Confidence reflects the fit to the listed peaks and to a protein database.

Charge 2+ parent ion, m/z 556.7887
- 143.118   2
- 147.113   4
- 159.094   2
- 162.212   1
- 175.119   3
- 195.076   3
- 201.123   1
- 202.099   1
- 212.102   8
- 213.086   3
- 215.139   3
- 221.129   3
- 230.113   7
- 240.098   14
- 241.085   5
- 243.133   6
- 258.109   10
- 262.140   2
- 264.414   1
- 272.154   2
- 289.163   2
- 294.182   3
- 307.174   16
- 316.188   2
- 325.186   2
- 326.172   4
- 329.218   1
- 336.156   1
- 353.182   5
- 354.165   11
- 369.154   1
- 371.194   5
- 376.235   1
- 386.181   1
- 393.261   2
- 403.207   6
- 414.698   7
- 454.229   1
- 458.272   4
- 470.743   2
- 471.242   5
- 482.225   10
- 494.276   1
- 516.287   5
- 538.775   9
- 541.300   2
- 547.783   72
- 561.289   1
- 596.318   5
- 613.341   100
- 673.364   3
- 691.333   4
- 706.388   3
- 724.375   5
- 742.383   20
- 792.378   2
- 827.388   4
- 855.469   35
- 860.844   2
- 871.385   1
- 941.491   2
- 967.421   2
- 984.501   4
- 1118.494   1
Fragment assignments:
* 613.341 = y5
* 547.783 = precursor-H2O++
* 855.469 = y7
* 742.383 = y6
* 307.174 = y5++
* 240.098 = b2-H2O
* 354.165 = b3-NH3
* 258.109 = b2
* 482.225 = b4-H2O
* 230.113 = a2
* 243.133 = int. EL
* 403.207 = y3
* 724.375 = y6-H2O
* 371.194 = b3
* 241.085 = b2-NH3
* 353.182 = b3-H2O
* 516.287 = y4
* 596.318 = y5-NH3
* 984.501 = y8
* 175.119 = y1
* 215.139 = int. EL-CO
* 289.163 = y2
* 325.186 = int. PLN
* 454.229 = int. EPLN
* 386.181 = y3-NH3
Proposed sequence: QELEPLNNR, probability 99%
Modified residues: none
Chemical formula: C46H77N15O17
Calculated monoisotopic mass: 1111.5622 Da
Mass error: +0.6 ppm
Explained intensity: 77%
Cleavages seen: 8 of 8
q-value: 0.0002

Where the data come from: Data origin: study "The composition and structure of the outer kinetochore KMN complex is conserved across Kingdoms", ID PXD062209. In terms of species, the sample is from Arabidopsis thaliana. Experimental condition: material: cell suspension culture; extract: GSrhino affinity purification, on-bead digest. Protease for the digest: trypsin. The instrument was Q Exactive.